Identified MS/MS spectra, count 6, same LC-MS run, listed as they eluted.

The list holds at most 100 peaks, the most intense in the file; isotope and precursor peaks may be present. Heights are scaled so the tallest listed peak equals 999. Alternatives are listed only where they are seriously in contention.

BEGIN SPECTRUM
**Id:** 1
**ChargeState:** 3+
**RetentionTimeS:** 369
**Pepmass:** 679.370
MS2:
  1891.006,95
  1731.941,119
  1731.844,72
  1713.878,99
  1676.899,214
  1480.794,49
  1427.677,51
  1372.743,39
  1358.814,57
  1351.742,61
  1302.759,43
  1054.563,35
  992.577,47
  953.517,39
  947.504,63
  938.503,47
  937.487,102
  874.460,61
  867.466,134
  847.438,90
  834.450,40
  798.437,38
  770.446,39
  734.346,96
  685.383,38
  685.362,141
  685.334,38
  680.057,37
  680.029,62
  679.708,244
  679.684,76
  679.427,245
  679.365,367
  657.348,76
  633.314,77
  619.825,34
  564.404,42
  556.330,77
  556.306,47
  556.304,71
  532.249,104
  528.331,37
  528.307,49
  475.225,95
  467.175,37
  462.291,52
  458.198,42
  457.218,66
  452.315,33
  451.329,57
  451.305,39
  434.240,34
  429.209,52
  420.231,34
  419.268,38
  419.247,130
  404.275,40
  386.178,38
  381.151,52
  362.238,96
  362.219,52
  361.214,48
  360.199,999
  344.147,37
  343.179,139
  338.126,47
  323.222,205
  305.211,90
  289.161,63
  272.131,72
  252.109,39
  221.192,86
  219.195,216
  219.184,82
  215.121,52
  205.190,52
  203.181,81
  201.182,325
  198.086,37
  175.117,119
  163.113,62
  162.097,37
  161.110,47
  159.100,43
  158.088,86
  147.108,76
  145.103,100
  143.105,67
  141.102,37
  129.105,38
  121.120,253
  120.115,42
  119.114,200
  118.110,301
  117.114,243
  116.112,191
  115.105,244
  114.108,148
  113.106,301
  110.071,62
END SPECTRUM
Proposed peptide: (itraq8)-GGHELSK(itraq8)STGNAGGR
Confidence: firm, 99%
Lower-ranked matches: none close
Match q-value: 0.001 | Measured neutral mass: 2035.088 Da
Ions assigned:
| m/z | ion |
|---|---|
| 360.199 | y4 |
| 113.106 | reporter ion |
| 118.110 | reporter ion |
| 121.120 | reporter ion |
| 115.105 | reporter ion |
| 117.114 | reporter ion |
| 1676.899 | b11 |
| 119.114 | reporter ion |
| 116.112 | reporter ion |
| 114.108 | reporter ion |
| 685.362 | b4 |
| 343.179 | b4 2+ |
| 867.466 | b6-H2O |
| 419.247 | b2 |
| 175.117 | y1 |
| 362.238 | b1 |
| 305.211 | tag ion |
| 272.131 | y3-NH3 |
| 457.218 | y5-NH3 |
| 289.161 | y3 |
| 110.071 | H immonium |
| 874.460 | b12 2+ |
| 1351.742 | y11 |
| 1480.794 | y12 |
| 528.307 | a3 |
| 556.306 | b3 |
| 120.115 | reporter ion |
| 770.446 | a5 |
| 798.437 | b5 |
| 434.240 | b6-H2O 2+ |

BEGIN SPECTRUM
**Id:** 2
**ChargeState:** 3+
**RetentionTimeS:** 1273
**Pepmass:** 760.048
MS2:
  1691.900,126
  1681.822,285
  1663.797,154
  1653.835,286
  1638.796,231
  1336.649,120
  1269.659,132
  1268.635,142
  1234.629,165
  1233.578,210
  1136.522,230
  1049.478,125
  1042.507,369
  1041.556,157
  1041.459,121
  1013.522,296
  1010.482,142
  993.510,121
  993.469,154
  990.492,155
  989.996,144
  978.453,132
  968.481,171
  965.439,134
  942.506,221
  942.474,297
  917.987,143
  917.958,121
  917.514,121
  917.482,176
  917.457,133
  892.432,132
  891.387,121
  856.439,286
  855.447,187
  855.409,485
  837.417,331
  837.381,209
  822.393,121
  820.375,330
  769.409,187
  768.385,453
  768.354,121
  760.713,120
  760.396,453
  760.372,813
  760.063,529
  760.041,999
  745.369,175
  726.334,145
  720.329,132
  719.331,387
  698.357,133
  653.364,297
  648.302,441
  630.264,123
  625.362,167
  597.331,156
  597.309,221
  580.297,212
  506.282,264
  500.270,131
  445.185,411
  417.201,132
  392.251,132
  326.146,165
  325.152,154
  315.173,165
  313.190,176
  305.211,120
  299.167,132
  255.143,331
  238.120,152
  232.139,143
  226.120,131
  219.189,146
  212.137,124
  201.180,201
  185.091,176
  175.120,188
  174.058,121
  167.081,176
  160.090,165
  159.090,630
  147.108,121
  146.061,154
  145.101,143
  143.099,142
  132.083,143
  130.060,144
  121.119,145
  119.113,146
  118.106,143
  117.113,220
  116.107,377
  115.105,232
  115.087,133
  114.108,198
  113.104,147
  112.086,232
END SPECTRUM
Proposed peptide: (ac)-MDRPPSQRPQTPFTPPMPR
Confidence: firm, 99%
Lower-ranked matches: none close
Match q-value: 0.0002 | Organism: Arachis hypogaea | Measured neutral mass: 2277.122 Da
Ions assigned:
| m/z | ion |
|---|---|
| 768.385 | y13-NH3 2+ |
| 445.185 | b3 |
| 116.107 | reporter ion |
| 255.143 | y2-NH3 |
| 942.474 | y8 |
| 1681.822 | b14 |
| 115.105 | reporter ion |
| 112.086 | R-NH3 immonium |
| 597.309 | y5 |
| 117.113 | reporter ion |
| 580.297 | y5-NH3 |
| 114.108 | reporter ion |
| 175.120 | y1 |
| 917.482 | y16 2+ |
| 993.469 | b8-NH3 |
| 146.061 | a1 |
| 1663.797 | b14-H2O |
| 113.104 | reporter ion |
| 119.113 | reporter ion |
| 121.119 | reporter ion |
| 726.334 | b6 |
| 118.106 | reporter ion |
| 917.987 | y16 2+ isotope |
| 1268.635 | y11 |
| 1010.482 | b8 |
| 698.357 | y6 |
| 417.201 | a3 |
| 299.167 | y5 2+ |
| 500.270 | y4 |
| 174.058 | b1 |
| 1336.649 | b11 |
Further peaks fit a co-eluting peptide: (itraq8)-SNFDSWPSASATAGTEEGR, 3+, precursor 758.69. Ions: y2 232.139, y6 648.302, y7 719.331, y10 978.453, y12 1136.522, y13 1233.578

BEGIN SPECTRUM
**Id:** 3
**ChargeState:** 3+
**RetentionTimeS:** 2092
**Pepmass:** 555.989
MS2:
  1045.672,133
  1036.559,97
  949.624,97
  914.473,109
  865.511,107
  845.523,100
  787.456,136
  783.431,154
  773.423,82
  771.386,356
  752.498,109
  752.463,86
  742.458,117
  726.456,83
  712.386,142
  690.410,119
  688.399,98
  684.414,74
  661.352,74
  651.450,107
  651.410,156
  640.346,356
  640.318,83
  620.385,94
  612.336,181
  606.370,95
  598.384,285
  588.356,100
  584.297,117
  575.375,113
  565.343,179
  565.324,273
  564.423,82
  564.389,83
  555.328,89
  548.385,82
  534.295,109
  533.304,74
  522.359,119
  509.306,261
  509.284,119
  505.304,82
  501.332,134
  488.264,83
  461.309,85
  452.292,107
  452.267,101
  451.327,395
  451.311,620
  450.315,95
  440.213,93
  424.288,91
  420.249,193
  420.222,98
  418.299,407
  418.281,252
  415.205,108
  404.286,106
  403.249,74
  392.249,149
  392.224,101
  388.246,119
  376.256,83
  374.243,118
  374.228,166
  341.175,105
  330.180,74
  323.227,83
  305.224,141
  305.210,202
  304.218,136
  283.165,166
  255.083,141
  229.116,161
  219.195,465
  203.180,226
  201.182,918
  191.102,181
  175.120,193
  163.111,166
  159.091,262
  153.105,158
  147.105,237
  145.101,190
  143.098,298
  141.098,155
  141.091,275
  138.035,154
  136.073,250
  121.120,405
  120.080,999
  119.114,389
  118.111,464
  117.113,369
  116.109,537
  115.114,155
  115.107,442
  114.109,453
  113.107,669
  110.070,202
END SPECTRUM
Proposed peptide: (itraq8)-IM(ox)FAMTSIK(itraq8)
Confidence: good, 90%
Lower-ranked matches: none close
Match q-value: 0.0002 | Measured neutral mass: 1664.945 Da
Ions assigned:
| m/z | ion |
|---|---|
| 113.107 | reporter ion |
| 451.311 | y1 |
| 116.109 | reporter ion |
| 118.111 | reporter ion |
| 114.109 | reporter ion |
| 115.107 | reporter ion |
| 418.299 | b1 |
| 121.120 | reporter ion |
| 119.114 | reporter ion |
| 117.113 | reporter ion |
| 565.324 | b2 |
| 305.210 | tag ion |
| 115.114 | reporter ion |
| 783.431 | b4 |
| 712.386 | b3 |
| 501.332 | b2-CH4SO |
| 914.473 | b5 |
| 865.511 | y5-H2O |
| 752.463 | y4 |
| 564.389 | y2 |
| 684.414 | a3 |

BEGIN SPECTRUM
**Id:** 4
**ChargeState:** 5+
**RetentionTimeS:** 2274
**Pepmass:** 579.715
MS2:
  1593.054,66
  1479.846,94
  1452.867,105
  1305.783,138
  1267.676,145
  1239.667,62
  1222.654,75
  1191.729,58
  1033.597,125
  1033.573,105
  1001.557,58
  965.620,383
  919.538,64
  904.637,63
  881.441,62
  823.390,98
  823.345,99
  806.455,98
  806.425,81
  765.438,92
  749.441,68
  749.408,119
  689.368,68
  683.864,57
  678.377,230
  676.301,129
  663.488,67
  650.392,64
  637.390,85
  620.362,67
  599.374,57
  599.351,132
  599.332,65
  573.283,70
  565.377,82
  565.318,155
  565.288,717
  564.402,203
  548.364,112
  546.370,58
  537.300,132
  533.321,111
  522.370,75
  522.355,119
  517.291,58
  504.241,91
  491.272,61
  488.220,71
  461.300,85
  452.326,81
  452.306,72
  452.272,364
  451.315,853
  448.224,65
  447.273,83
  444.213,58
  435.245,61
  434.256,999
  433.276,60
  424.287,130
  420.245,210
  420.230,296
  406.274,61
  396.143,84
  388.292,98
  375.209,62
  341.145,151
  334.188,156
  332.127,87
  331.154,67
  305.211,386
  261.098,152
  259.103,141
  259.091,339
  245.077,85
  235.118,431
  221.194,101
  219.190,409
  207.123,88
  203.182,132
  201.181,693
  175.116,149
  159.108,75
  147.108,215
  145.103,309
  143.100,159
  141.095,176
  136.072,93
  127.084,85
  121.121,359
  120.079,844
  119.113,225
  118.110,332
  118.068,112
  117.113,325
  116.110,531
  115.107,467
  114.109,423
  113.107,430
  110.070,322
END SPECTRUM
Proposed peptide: (itraq8)-DLK(itraq8)PENFLFDSVDEDAK(itraq8)
Confidence: firm, 99%
Lower-ranked matches: none close
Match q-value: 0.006 | Organism: Arachis hypogaea | Measured neutral mass: 2893.539 Da
Ions assigned:
| m/z | ion |
|---|---|
| 451.315 | y1 |
| 116.110 | reporter ion |
| 115.107 | reporter ion |
| 113.107 | reporter ion |
| 114.109 | reporter ion |
| 305.211 | tag ion |
| 965.620 | b3 |
| 121.121 | reporter ion |
| 118.110 | reporter ion |
| 117.113 | reporter ion |
| 119.113 | reporter ion |
| 420.245 | b1 |
| 1305.783 | b6 |
| 522.355 | y2 |
| 749.408 | y4-NH3 |
| 533.321 | b2 |
| 637.390 | y3 |
| 620.362 | y3-NH3 |
| 881.441 | y5 |
| 375.209 | y4-NH3 2+ |
| 1191.729 | b5 |

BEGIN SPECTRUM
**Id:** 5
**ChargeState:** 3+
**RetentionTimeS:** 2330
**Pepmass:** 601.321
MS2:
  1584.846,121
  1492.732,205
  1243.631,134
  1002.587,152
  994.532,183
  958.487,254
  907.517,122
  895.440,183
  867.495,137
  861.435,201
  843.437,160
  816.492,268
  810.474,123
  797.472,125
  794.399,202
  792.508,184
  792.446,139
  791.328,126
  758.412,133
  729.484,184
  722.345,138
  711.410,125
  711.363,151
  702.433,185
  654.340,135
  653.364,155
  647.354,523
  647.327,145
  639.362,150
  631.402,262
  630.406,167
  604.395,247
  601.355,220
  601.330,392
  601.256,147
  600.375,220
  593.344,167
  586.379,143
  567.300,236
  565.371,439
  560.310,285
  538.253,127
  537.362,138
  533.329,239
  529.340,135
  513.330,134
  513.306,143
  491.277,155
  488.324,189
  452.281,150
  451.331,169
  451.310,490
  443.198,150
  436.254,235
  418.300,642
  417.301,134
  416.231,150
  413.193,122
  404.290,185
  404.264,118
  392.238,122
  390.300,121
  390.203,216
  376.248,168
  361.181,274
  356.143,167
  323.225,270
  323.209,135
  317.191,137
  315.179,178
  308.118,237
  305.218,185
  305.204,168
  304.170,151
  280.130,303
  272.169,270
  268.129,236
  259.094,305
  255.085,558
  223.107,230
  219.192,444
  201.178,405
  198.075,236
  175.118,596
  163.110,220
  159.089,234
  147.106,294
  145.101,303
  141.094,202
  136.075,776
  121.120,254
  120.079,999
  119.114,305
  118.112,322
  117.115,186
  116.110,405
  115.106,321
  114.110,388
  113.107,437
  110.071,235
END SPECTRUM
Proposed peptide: (itraq8)-FDSGPSLFSGLQSR
Confidence: good, 90%
Lower-ranked matches: none close
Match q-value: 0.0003 | Measured neutral mass: 1800.941 Da
Ions assigned:
| m/z | ion |
|---|---|
| 175.118 | y1 |
| 647.354 | y6 |
| 113.107 | reporter ion |
| 116.110 | reporter ion |
| 114.110 | reporter ion |
| 118.112 | reporter ion |
| 115.106 | reporter ion |
| 119.114 | reporter ion |
| 560.310 | y5 |
| 121.120 | reporter ion |
| 567.300 | b2 |
| 390.203 | y3 |
| 117.115 | reporter ion |
| 895.440 | b6 |
| 994.532 | y9 |
| 711.363 | b4 |
| 452.281 | b1 |
| 654.340 | b3 |
| 907.517 | y8 |

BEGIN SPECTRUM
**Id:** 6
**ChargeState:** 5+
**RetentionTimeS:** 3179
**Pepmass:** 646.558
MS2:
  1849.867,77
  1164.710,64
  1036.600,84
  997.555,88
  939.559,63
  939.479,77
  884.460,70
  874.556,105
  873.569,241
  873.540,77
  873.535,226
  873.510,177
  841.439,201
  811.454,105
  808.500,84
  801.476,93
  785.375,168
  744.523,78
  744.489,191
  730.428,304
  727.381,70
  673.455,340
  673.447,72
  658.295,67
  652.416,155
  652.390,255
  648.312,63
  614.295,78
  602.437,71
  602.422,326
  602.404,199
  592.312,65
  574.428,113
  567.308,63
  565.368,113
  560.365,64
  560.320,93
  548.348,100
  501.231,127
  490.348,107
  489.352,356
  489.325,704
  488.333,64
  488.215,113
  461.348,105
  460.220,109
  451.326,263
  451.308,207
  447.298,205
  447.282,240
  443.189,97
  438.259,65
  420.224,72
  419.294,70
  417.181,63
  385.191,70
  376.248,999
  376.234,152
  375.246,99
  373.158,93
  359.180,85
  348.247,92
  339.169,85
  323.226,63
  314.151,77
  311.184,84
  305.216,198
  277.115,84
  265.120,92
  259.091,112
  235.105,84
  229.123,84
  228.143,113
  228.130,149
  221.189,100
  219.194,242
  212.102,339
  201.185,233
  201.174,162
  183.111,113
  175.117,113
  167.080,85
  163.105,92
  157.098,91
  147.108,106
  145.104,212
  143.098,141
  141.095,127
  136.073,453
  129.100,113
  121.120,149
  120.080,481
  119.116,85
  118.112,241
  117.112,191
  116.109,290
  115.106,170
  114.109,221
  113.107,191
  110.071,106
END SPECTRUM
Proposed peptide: (itraq8)-ALIAAEYAGVQVQLAPNFEMGVSNK(itraq8)
Confidence: good, 90%
Lower-ranked matches: none close
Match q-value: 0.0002 | Organism: Arachis hypogaea | Measured neutral mass: 3227.754 Da
Ions assigned:
| m/z | ion |
|---|---|
| 376.248 | b1 |
| 489.325 | b2 |
| 136.073 | Y immonium |
| 673.455 | b4 |
| 602.422 | b3 |
| 116.109 | reporter ion |
| 451.326 | y1 |
| 652.390 | y3 |
| 118.112 | reporter ion |
| 873.535 | b6 |
| 114.109 | reporter ion |
| 117.112 | reporter ion |
| 113.107 | reporter ion |
| 744.489 | b5 |
| 115.106 | reporter ion |
| 376.234 | y4 2+ |
| 121.120 | reporter ion |
| 488.215 | internal PNFE |
| 565.368 | y2 |
| 574.428 | a3 |
| 461.348 | a2 |
| 119.116 | reporter ion |
| 1036.600 | b7 |
| 417.181 | internal EMGV |

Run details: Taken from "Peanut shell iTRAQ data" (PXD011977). In terms of species, the sample is from Arachis hypogaea. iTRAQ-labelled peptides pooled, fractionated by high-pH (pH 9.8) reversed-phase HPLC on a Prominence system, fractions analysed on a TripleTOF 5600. Conditions of this sample: run type: fraction series; material: shell; extract: high-pH reversed-phase peptide fraction; itraq channels: mixed treatment conditions. The proteins underwent trypsin digestion. Tandem mass spectra were obtained on TripleTOF 5600.